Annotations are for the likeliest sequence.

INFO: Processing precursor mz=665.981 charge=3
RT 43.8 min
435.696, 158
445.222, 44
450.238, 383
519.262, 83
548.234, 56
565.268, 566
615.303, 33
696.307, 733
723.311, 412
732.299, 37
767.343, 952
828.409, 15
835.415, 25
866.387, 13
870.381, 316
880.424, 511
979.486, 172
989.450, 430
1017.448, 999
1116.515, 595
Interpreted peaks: 450.238 (y3+); 565.268 (y4+); 696.307 (y5+); 767.343 (y6+); 880.424 (y7+); 979.486 (y8+); 445.222 (b4+); 723.311 (b6+); 870.381 (b7+); 435.696 (b7++); 1017.448 (b8+); 1116.515 (b9+); 615.303 (b10++); 989.450 (a8+)
Best candidate: HLHGYDFFVIAMDQFR
ID confidence: 0.99
Elemental formula: C94H130N24O23S
Calculated monoisotopic mass: 1994.9461 Da
Explained intensity: 96%
From protein: Laccase BP76 (A0A0S3AND7)
Neutral mass: 1994.921 Da
Termini: one end was not made by the enzyme
Order not shown by the fragments: H1-G4, Y5-D6, Q14-R16

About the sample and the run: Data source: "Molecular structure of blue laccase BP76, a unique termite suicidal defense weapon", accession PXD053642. Material from Neocapritermes taracua was analysed. The sample: material: purified blue laccase BP76 protein; extract: LysC and trypsin digest. Proteolytic enzyme: trypsin. Data acquired on timsTOF SCP.